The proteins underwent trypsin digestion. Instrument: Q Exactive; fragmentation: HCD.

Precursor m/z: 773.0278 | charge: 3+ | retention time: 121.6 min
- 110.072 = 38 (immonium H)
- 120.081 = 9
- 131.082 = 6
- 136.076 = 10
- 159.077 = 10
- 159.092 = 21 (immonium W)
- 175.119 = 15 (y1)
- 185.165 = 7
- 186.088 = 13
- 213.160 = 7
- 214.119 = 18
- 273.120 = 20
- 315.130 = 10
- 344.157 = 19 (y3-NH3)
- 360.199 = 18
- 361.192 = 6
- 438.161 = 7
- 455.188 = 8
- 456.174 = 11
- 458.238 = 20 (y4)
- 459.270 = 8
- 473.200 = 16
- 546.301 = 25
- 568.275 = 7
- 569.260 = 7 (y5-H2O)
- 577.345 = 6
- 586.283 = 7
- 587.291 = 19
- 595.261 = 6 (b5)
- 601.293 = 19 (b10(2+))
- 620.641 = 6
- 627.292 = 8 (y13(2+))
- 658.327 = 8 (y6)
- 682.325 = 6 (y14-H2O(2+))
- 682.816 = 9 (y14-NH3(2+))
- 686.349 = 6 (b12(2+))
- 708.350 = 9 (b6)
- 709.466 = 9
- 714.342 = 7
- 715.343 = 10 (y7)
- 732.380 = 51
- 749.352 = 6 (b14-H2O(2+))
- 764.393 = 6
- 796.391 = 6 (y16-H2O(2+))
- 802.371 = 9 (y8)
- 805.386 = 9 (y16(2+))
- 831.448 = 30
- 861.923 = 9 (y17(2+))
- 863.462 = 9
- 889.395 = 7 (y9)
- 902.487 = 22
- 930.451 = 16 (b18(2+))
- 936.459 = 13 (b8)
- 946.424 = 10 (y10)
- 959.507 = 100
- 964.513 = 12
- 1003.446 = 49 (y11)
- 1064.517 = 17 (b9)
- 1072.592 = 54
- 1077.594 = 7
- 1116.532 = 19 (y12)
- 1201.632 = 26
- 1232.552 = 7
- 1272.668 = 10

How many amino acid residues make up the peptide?
It has 22 residues.

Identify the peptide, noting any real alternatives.
1) AAWEHLLDQHLGGSSGAEPGER - good, 90%

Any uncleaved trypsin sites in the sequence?
None present.